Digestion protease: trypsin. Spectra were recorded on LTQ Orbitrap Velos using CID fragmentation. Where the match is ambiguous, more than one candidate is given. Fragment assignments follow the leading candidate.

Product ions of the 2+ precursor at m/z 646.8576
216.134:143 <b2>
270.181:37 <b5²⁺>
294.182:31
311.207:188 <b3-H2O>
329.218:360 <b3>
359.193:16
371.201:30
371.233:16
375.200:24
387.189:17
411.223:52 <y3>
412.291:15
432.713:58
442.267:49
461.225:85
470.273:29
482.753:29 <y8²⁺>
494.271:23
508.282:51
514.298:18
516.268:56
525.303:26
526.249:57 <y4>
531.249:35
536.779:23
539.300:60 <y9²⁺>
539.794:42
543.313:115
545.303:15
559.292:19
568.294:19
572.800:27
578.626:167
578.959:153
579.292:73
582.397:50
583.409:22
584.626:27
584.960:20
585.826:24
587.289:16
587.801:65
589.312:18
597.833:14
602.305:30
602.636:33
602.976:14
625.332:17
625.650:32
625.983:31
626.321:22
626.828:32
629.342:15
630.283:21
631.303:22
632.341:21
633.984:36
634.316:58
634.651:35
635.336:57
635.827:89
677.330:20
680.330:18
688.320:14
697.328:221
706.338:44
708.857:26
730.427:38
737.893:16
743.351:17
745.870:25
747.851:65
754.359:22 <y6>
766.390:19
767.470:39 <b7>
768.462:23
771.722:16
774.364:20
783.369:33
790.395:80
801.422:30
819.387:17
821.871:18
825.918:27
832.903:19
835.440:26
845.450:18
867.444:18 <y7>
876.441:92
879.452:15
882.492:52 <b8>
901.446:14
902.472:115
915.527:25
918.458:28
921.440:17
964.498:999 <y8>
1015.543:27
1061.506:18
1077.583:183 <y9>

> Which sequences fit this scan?
SKIPLIDDYTK, very high, 99%

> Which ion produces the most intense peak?
m/z 964.498 is y8: the last 8 residues (PLIDDYTK), charge 1+.

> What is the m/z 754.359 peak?
That's y6 at m/z 754.359, in other words the last 6 residues (IDDYTK), charge 1+.